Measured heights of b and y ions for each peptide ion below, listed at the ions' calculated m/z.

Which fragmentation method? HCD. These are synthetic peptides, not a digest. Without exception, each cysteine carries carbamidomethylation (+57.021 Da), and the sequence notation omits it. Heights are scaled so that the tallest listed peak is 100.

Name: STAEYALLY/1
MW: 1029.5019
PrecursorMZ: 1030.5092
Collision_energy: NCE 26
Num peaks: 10
260.124 3 b3
295.165 8 y2
389.167 26 b4
408.249 3 y3
479.286 4 y4
552.230 25 b5
623.267 96 b6
642.350 4 y5
736.351 100 b7
849.435 33 b8

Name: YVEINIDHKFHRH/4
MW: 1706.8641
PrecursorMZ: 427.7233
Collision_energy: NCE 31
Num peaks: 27
156.077 40 y1
225.122 13 y3^2
263.139 28 b2
287.825 9 y6^3
298.656 5 y4^2
312.178 18 y2
326.167 1 y7^3
362.704 25 y5^2
363.862 3 y8^3
392.182 17 b3
401.876 6 y9^3
431.233 91 y6^2
439.571 6 y10^3
449.237 25 y3
482.585 1 y11^3
488.747 65 y7^2
505.266 3 b4
515.608 3 y12^3
545.289 33 y8^2
596.305 43 y4
602.310 100 y9^2
619.309 2 b5
658.852 57 y10^2
723.373 32 y11^2
724.400 31 y5
861.459 9 y6
976.486 7 y7

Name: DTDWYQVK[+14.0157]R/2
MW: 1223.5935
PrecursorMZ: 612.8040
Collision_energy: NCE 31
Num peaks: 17
175.119 19 y1
217.082 7 b2
317.230 7 y2
332.109 12 b3
354.214 4 y5^2
416.298 8 y3
447.253 100 y6^2
504.767 25 y7^2
518.188 7 b4
544.357 19 y4
555.291 60 y8^2
681.251 3 b5
707.420 38 y5
809.310 2 b6
893.499 17 y6
908.378 1 b7
1008.526 21 y7

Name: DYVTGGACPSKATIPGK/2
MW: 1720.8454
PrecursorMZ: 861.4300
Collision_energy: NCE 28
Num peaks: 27
147.113 4 y1
204.134 4 y2
279.098 16 b2
301.187 100 y3
378.166 8 b3
414.271 5 y4
479.214 4 b4
515.319 2 y5
586.356 2 y6
593.257 2 b6
593.816 2 y12^2
622.327 6 y13^2
654.798 2 b13^2
664.294 4 b7
672.851 18 y14^2
722.385 9 y15^2
803.917 3 y16^2
824.324 4 b8
898.536 12 y9
1058.566 7 y10
1129.603 2 y11
1186.625 5 y12
1207.541 2 b12
1243.646 9 y13
1308.589 6 b13
1344.694 9 y14
1421.673 30 b14

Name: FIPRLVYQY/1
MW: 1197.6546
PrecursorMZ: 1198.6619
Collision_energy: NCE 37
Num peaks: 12
182.081 4 y1
261.160 29 b2
310.140 21 y2
473.203 10 y3
514.314 100 b4
627.398 32 b5
726.466 26 b6
841.457 7 y6
889.529 27 b7
938.509 87 y7
1017.588 21 b8
1051.594 10 y8

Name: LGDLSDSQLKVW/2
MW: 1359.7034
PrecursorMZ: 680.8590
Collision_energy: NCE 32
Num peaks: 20
171.113 19 b2
205.097 80 y1
286.140 100 b3
304.166 22 y2
399.224 6 b4
432.261 26 y3
486.256 3 b5
545.345 12 y4
601.283 6 b6
688.315 3 b7
760.435 10 y6
816.373 17 b8
875.462 14 y7
929.457 15 b9
962.494 30 y8
1057.552 8 b10
1075.578 7 y9
1156.621 11 b11
1190.605 5 y10
1247.627 15 y11

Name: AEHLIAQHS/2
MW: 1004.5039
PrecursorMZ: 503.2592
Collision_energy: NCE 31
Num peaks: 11
201.087 17 b2
243.109 71 y2
338.146 100 b3
403.219 58 y7^2
442.204 17 y4
451.230 45 b4
555.289 42 y5
564.314 30 b5
635.351 25 b6
668.373 48 y6
763.410 21 b7

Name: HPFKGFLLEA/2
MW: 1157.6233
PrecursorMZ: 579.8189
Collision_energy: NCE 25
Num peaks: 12
219.098 20 y2
235.119 34 b2
332.182 13 y3
414.232 14 b7^2
470.774 57 b8^2
511.289 72 y9^2
535.295 100 b9^2
714.372 11 b6
827.456 27 b7
924.519 34 y8
940.540 32 b8
1021.572 91 y9

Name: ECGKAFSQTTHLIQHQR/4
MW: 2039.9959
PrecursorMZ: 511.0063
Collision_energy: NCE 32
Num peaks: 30
175.119 21 y1
220.622 10 y3^2
290.081 7 b2
303.178 29 y2
311.179 12 y7^3
341.193 7 y5^2
344.861 8 y8^3
378.544 5 y9^3
397.735 12 y6^2
421.230 3 y10^3
440.236 51 y3
450.241 11 y11^3
466.265 70 y7^2
499.264 10 y12^3
516.789 48 y8^2
522.943 5 y13^3
565.641 5 y14^3
567.312 100 y9^2
568.295 66 y4
584.648 42 y15^3
624.277 7 b11^2
631.342 29 y10^2
637.992 30 y16^3
674.858 64 y11^2
681.379 59 y5
737.361 3 b13^2
748.392 27 y12^2
783.910 38 y13^2
794.463 37 y6
931.522 8 y7